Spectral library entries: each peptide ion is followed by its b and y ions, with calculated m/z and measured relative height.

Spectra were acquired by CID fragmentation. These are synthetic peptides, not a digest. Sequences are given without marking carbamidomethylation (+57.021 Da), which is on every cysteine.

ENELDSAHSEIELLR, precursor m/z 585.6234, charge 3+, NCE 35
175.119 7 y1
201.147 1 y3 2+
244.093 9 b2
265.668 8 y4 2+
288.203 26 y2
322.211 49 y5 2+
373.135 13 b3
386.732 1 y6 2+
401.287 64 y3
430.248 11 y7 2+
448.691 3 b8 2+
486.219 7 b4
498.777 90 y8 2+
530.330 156 y4
534.296 122 y9 2+
556.728 6 b10 2+
577.812 496 y10 2+
601.246 5 b5
613.270 2 b11 2+
635.325 999 y11 2+
643.414 88 y5
677.792 3 b12 2+
688.278 2 b6
691.867 387 y12 2+
756.389 165 y13 2+
759.316 9 b7
772.456 7 y6
790.876 3 b14 2+
813.410 11 y14 2+
859.488 12 y7
896.374 1 b8
983.406 2 b9
996.547 2 y8
1067.584 1 y9
1154.616 1 y10

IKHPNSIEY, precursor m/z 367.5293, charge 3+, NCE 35
182.081 197 y1
190.126 1 b3 2+
242.186 2 b2
295.674 10 b5 2+
311.124 5 y2
339.190 33 b6 2+
379.245 1 b3
395.732 52 b7 2+
424.208 35 y3
430.201 1 y7 2+
460.253 999 b8 2+
494.248 6 y8 2+
511.240 11 y4
590.341 8 b5
625.283 1 y5
677.373 10 b6
722.336 1 y6
790.457 1 b7

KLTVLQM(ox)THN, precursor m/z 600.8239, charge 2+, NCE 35
242.186 207 b2
270.120 130 y2
278.197 7 b5 2+
342.226 13 b6 2+
343.234 89 b3
371.167 128 y3
380.176 48 y6 2+
429.711 41 y7 2+
442.302 241 b4
466.268 17 b8 2+
480.234 47 y8 2+
518.203 367 y4
534.797 951 b9 2+
536.776 168 y9 2+
555.386 343 b5
646.261 331 y5
683.445 181 b6
759.345 823 y6
830.480 143 b7
858.414 337 y7
931.528 214 b8
959.461 999 y8
1068.587 62 b9
1072.546 472 y9

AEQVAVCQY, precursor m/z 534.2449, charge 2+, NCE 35
182.081 815 y1
201.087 253 b2
310.140 233 y2
329.146 95 b3
470.170 311 y3
499.251 230 b5
569.239 100 y4
598.320 248 b6
640.276 169 y5
739.344 161 y6
758.350 275 b7
867.403 999 y7
886.409 459 b8

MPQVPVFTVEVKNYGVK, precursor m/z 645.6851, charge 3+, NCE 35
229.101 10 b2
246.181 3 y2
290.658 1 y5 2+
303.203 4 y3
354.706 4 y6 2+
357.159 37 b3
404.240 28 y7 2+
456.228 82 b4
466.266 9 y4
468.761 8 y8 2+
518.295 20 y9 2+
580.309 36 y5
652.349 9 b6
678.373 5 b12 2+
691.888 17 y12 2+
708.404 41 y6
735.395 9 b13 2+
740.414 999 y13 2+
789.948 332 y14 2+
799.417 15 b7
807.472 34 y7
816.926 13 b14 2+
845.437 141 b15 2+
853.977 331 y15 2+
894.971 22 b16 2+
900.465 13 b8
902.504 604 y16 2+
936.515 39 y8
999.533 8 b9
1035.583 15 y9
1128.576 10 b10
1136.631 14 y10
1227.644 7 b11
1283.699 5 y11
1382.768 1 y12
1479.821 12 y13
1578.889 1 y14

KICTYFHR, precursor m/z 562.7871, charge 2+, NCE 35
175.119 112 y1
242.186 66 b2
252.136 4 b4 2+
312.178 74 y2
333.668 4 b5 2+
362.182 5 y5 2+
402.217 33 b3
407.202 8 b6 2+
442.198 175 y6 2+
459.246 138 y3
475.731 45 b7 2+
498.740 386 y7 2+
503.265 57 b4
622.310 149 y4
666.328 39 b5
723.357 350 y5
813.396 56 b6
883.388 999 y6
950.455 228 b7
996.472 419 y7

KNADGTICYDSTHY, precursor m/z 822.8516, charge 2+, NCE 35
243.145 19 b2
314.182 29 b3
319.140 203 y2
420.188 44 y3
429.209 420 b4
473.174 4 y7 2+
486.231 21 b5
507.220 351 y4
512.232 16 b9 2+
580.240 7 y9 2+
587.278 75 b6
608.751 13 y10 2+
613.261 26 b11 2+
622.247 161 y5
700.362 304 b7
732.315 888 b13 2+
758.804 102 y13 2+
785.310 196 y6
860.393 94 b8
945.341 635 y7
1023.456 123 b9
1058.425 254 y8
1138.483 567 b10
1159.472 106 y9
1216.494 999 y10
1225.515 75 b11
1326.563 369 b12
1331.521 127 y11
1402.558 175 y12
1463.622 5 b13
1516.601 247 y13

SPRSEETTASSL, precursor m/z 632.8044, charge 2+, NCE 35
185.092 5 b2
219.134 244 y2
306.166 248 y3
341.193 90 b3
343.659 12 b6 2+
377.203 82 y4
394.183 9 b7 2+
428.225 30 b4
444.707 22 b8 2+
478.251 160 y5
480.225 248 b9 2+
523.741 339 b10 2+
540.762 534 y10 2+
557.268 97 b5
567.257 568 b11 2+
579.298 155 y6
686.310 223 b6
708.341 39 y7
787.358 272 b7
837.384 2 y8
888.406 365 b8
924.416 29 y9
959.443 999 b9
1046.475 621 b10
1133.507 61 b11

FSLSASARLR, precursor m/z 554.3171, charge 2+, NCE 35
175.119 540 y1
235.108 302 b2
288.203 399 y2
301.690 108 y5 2+
337.209 75 y6 2+
348.192 184 b3
380.725 379 y7 2+
435.224 185 b4
437.267 808 y8 2+
444.304 261 y3
467.261 273 b9 2+
480.783 697 y9 2+
506.261 313 b5
515.341 644 y4
593.293 103 b6
602.373 531 y5
664.330 149 b7
673.410 476 y6
760.442 676 y7
820.431 651 b8
873.526 208 y8
933.515 999 b9
960.559 388 y9

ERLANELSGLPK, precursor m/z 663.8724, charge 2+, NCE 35
244.166 268 y2
286.151 14 b2
357.182 16 b6 2+
357.250 16 y3
372.219 1 y7 2+
399.235 4 b3
413.725 2 b7 2+
414.271 34 y4
429.240 1 y8 2+
457.241 1 b8 2+
470.272 8 b4
485.751 17 b9 2+
501.303 52 y5
521.301 5 y10 2+
542.293 7 b10 2+
584.315 21 b5
599.351 385 y11 2+
614.387 69 y6
713.358 77 b6
743.430 8 y7
826.442 54 b7
857.473 19 y8
913.474 39 b8
928.510 15 y9
970.495 146 b9
1041.594 53 y10
1083.579 999 b10
1180.632 8 b11
1197.695 3 y11

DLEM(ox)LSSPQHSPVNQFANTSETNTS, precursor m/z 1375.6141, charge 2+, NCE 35
422.188 23 y4
505.196 57 b4
551.231 42 y5
618.280 128 b5
638.263 117 y6
705.312 131 b6
719.338 15 b13 2+
739.310 129 y7
776.359 9 b14 2+
792.344 82 b7
840.388 25 b15 2+
853.353 245 y8
867.390 15 y16 2+
889.397 53 b8
913.923 34 b16 2+
924.391 243 y9
931.419 32 y17 2+
949.441 99 b17 2+
979.946 37 y18 2+
1006.463 87 b18 2+
1017.456 53 b9
1023.462 58 y19 2+
1056.986 141 b19 2+
1066.978 66 y20 2+
1071.459 291 y10
1100.502 83 b20 2+
1123.520 108 y21 2+
1154.515 225 b10
1165.024 208 b21 2+
1197.037 236 y22 2+
1199.517 213 y11
1215.547 299 b22 2+
1241.547 505 b11
1261.559 136 y23 2+
1272.569 299 b23 2+
1313.560 817 y12
1318.101 111 y24 2+
1323.093 999 b24 2+
1338.599 31 b12

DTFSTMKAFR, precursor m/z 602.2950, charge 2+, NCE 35
175.119 67 y1
217.082 62 b2
322.187 80 y2
364.150 28 b3
377.207 37 y6 2+
393.224 202 y3
406.186 22 b7 2+
420.723 155 y7 2+
451.182 83 b4
494.258 445 y8 2+
515.239 925 b9 2+
521.319 251 y4
544.781 999 y9 2+
552.230 59 b5
652.360 280 y5
683.271 38 b6
753.408 371 y6
811.365 29 b7
840.440 499 y7
882.403 40 b8
987.508 136 y8
1029.471 133 b9
1088.556 1 y9

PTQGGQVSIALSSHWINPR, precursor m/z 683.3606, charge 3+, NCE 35
199.108 18 b2
250.153 8 y4 2+
272.172 50 y2
327.166 43 b3
343.193 13 y5 2+
384.188 36 b4
386.215 75 y3
411.722 28 y6 2+
441.209 22 b5
455.238 24 y7 2+
498.754 54 y8 2+
499.299 124 y4
555.296 113 y9 2+
569.268 60 b6
590.815 121 y10 2+
647.357 63 y11 2+
668.336 60 b7
690.873 126 y12 2+
740.407 133 y13 2+
755.368 43 b8
775.392 64 b15 2+
804.436 83 y14 2+
822.437 130 y6
831.934 58 b16 2+
861.458 974 y16 2+
868.452 59 b9
888.955 92 b17 2+
909.469 108 y7
925.487 999 y17 2+
937.481 57 b18 2+
939.489 29 b10
976.011 360 y18 2+
996.501 128 y8
1052.573 22 b11
1109.585 60 y9
1139.605 42 b12
1180.622 43 y10
1226.638 11 b13
1380.738 13 y12
1479.807 1 y13